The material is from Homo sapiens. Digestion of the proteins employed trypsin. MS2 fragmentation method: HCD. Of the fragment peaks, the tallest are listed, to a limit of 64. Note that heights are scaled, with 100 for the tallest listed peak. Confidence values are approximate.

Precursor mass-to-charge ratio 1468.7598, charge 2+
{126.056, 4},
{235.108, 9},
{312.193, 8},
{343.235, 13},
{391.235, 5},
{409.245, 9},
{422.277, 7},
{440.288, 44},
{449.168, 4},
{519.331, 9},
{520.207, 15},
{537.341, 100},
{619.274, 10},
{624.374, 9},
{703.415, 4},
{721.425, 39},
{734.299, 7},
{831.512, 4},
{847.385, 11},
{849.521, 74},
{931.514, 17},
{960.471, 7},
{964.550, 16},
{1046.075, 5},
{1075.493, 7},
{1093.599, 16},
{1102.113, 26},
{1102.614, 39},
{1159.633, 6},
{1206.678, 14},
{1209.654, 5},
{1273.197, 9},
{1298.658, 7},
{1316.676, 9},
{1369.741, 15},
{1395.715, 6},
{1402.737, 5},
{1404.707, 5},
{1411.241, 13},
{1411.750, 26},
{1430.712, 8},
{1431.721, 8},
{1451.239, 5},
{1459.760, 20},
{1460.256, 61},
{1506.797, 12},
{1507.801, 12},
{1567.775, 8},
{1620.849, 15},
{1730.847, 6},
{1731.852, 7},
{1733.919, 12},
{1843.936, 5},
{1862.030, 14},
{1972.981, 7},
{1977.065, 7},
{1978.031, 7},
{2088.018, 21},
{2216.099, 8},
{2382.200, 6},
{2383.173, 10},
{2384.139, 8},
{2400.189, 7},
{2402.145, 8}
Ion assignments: 343.235 y(3) +PVK, 440.288 y(4) +P, 537.341 y(5) +P, 624.374 y(6) +S, 721.425 y(7) +P, 849.521 y(8) +K, 964.550 y(9) +D, 1093.599 y(10) +E, 1206.678 y(11) +L, 1369.741 y(12) +Y, 1506.797 y(13) +H, 1620.849 y(14) +N, 1733.919 y(15) +L, 1862.030 y(16) +K, 931.514 y(16)++, 1977.065 y(17) +D, 1102.113 y(19)++ +LL, 1159.633 y(20)++ +D, 1273.197 y(23)++ +GAV, 1411.241 y(25)++ +FE, 449.168 b(4), 520.207 b(5) +A, 619.274 b(6) +V, 734.299 b(7) +D, 847.385 b(8) +L, 960.471 b(9) +L, 1075.493 b(10) +D, 1316.676 b(12) +KL, 1430.712 b(13) +N, 1567.775 b(14) +H, 1730.847 b(15) +Y, 1843.936 b(16) +L, 1972.981 b(17) +E, 2088.018 b(18) +D, 2216.099 b(19) +K, 2400.189 b(21) +PS, 1395.715 b(25)++, 422.277 y(4)-H2O, 703.415 y(7)-H2O, 831.512 y(8)-H2O, 1402.737 y(25)-NH3++, 1298.658 b(12)-H2O, 2382.200 b(21)-H2O, 2383.173 b(21)-NH3, 235.108 a(2), 1459.760 prec-H2O++, 1460.256 prec-NH3++, 391.235 int. PPPV, 1102.614 y(19)++ isotope, 1411.750 y(25)++ isotope, 1431.721 b(13) isotope, 1507.801 y(13) isotope, 1731.852 b(15) isotope
Proposed peptide: DFEGAVDLLDKLNHYLEDKPSPPPVK - 99%
Elemental formula: C134H206N32O42 | Theoretical neutral mass: 2935.4967 Da | Precursor mass error: +2.8 ppm | Bonds covered: 23 of 25 | Protein's organism: Homo sapiens | Order not fixed by the main ion series: F2-E3, P24-V25